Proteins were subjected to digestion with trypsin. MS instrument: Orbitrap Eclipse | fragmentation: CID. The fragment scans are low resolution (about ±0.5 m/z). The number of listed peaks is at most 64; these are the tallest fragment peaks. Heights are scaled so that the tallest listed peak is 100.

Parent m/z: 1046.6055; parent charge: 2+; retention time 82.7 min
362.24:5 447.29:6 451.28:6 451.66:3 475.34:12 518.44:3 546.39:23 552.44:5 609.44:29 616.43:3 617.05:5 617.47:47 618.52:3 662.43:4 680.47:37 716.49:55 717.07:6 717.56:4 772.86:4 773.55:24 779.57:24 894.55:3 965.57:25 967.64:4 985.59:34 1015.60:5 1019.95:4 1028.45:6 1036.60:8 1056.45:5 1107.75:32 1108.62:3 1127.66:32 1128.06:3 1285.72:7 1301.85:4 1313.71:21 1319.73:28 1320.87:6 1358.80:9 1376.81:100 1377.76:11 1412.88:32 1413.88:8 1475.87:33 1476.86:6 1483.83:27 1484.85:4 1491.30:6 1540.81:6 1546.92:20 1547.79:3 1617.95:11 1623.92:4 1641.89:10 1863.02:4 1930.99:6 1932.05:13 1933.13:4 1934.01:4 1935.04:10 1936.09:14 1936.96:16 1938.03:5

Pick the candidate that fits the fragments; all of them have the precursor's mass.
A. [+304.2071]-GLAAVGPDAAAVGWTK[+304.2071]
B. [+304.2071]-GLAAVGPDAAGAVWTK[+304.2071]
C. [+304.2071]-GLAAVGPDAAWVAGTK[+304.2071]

Answer C: [+304.2071]-GLAAVGPDAAWVAGTK[+304.2071]. Matched b and y ion counts: 22 for A, 21 for B and 27 for C.

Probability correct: 0.99
What each peak is: {"362.24": "b1", "447.29": "a2", "451.28": "y1", "475.34": "b2", "518.44": "a3", "546.39": "b3", "552.44": "y2", "609.44": "y3", "617.47": "b4", "618.52": "b4 13C", "662.43": "y4-H2O", "680.47": "y4", "716.49": "b5", "773.55": "b6", "779.57": "y5", "965.57": "y6", "967.64": "b8-H2O", "985.59": "b8", "1036.60": "y7", "1107.75": "y8", "1108.62": "y8 13C", "1127.66": "b10", "1285.72": "a11", "1301.85": "y10-H2O", "1313.71": "b11", "1319.73": "y10", "1320.87": "y10 13C", "1358.80": "y11-H2O", "1376.81": "y11", "1377.76": "y11 13C", "1412.88": "b12", "1413.88": "b12 13C", "1475.87": "y12", "1476.86": "y12 13C", "1483.83": "b13", "1484.85": "b13 13C", "1540.81": "b14", "1546.92": "y13", "1547.79": "y13 13C", "1617.95": "y14", "1623.92": "b15-H2O", "1641.89": "b15"}